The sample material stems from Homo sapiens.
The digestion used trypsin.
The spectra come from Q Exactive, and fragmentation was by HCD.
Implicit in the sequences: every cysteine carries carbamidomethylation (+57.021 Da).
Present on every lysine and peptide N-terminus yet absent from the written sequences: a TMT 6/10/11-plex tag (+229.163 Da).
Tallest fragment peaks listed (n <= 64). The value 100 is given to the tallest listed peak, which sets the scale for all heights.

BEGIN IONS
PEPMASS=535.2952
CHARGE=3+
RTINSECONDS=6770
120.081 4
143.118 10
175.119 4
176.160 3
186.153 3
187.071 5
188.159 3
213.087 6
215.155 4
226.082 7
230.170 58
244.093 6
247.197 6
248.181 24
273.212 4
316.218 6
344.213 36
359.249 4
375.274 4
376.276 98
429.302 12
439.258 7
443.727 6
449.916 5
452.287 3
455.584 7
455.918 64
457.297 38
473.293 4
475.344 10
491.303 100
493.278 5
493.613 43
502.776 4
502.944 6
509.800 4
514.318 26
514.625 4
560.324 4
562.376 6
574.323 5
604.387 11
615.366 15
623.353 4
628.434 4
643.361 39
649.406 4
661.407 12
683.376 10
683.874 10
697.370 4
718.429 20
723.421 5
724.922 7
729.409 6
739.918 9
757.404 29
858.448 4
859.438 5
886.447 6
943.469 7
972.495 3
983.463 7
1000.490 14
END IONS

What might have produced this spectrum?
#1 NIGENEGGIDK	secure

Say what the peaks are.
y1 +K (376.276) | y2 +D (491.303) | y3 +I (604.387) | y4 +G (661.407) | y5 +G (718.429) | b1 +N (344.213) | b2 +I (457.297) | b3 +G (514.318) | b4 +E (643.361) | b5 +N (757.404) | b6 +E (886.447) | b7 +G (943.469) | b8 +G (1000.490) | y1-NH3 (359.249) | y2-H2O (473.293) | b8-NH3 (983.463) | a1 (316.218) | a2 (429.302) | a4 (615.366) | a5 (729.409) | a6 (858.448) | a8 (972.495) | internal-GE (187.071) | internal-EN-H2O (226.082) | internal-EN (244.093) | cleaved tag (230.170)

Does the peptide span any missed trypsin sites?
No missed cleavages.

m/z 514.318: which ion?
m/z 514.318 is due to b3, that is, the first 3 residues (NIG), charge 1+.

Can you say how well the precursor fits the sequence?
Theoretical m/z 535.2946; mass error +1.2 ppm.

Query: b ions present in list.
b1, b2, b3, b4, b5, b6, b7 and b8.